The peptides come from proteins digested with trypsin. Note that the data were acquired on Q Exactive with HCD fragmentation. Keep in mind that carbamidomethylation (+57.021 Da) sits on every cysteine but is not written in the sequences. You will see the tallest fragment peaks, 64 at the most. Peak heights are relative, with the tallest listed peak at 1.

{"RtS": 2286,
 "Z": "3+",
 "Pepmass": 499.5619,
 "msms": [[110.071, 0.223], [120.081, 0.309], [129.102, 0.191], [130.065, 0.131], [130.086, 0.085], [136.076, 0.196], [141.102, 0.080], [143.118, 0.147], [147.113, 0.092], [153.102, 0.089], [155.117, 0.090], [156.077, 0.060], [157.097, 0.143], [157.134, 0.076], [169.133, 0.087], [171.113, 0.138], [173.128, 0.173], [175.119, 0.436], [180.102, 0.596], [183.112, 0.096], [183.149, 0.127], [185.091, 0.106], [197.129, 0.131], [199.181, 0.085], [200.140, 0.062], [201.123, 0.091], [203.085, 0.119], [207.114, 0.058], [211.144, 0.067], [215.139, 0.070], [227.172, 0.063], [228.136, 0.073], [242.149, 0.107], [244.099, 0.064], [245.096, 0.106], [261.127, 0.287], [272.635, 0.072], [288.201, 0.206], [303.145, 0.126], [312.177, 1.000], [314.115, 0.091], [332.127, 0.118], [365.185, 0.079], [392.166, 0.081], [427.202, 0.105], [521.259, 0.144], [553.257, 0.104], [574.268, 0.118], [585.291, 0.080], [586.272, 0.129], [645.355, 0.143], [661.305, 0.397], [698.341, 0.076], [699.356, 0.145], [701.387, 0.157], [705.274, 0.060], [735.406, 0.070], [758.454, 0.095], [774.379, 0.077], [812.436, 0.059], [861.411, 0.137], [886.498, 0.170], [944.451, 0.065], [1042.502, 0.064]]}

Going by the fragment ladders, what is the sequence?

The precursor is at m/z 499.5619, its charge is 3+, and its neutral mass is 1495.664 Da.

Starting from water plus a proton (19.018), the y series reads from the C-terminus:
y1 175.119: +156.101 = R
y2 312.177: +137.058 = H
y3 427.202: +115.025 = D
y4 574.268: +147.066 = F
y5 661.305: +87.037 = S
y6 774.379: +113.074 = L/I
y7 861.411: +87.032 = S
Final y -> MH+: 635.26 = a gap, left open

b ladder as read from the N-terminus, with a proton (1.007) as the base:
b2 261.127: +260.120 = a gap that fits L/I + M(+15.99), or P + Y (order open)
b3 392.166: +131.039 = M

The complement of y 861.411 lies 244.10 from b 392.166: a gap that fits F + P, or M(+15.99) + P (order open)

The steps fix [260.120]M[244.10]SLSFDHR, where a mass stands for residues that they leave open. L is written for L/I.

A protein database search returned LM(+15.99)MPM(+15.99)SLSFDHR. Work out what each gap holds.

The gap of 260.120 is LM(+15.99), calculated 260.119.
The gap of 244.10 is PM(+15.99), calculated 244.088.
Peptide mass: 1495.662 Da (calculated).

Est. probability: 98%
Annotated peaks: 110.071: immonium H, 120.081: immonium F, 175.119: y(1), 197.129: b(2)-CH4SO, 261.127: b(2), 312.177: y(2), 314.115: internal PM(+15.99)S-H2O, 332.127: internal PM(+15.99)S, 392.166: b(3), 427.202: y(3), 521.259: y(9)-CH4SO²⁺, 553.257: y(9)²⁺, 574.268: y(4), 661.305: y(5), 705.274: b(6)-H2O, 774.379: y(6), 861.411: y(7), 944.451: y(8)-CH4SO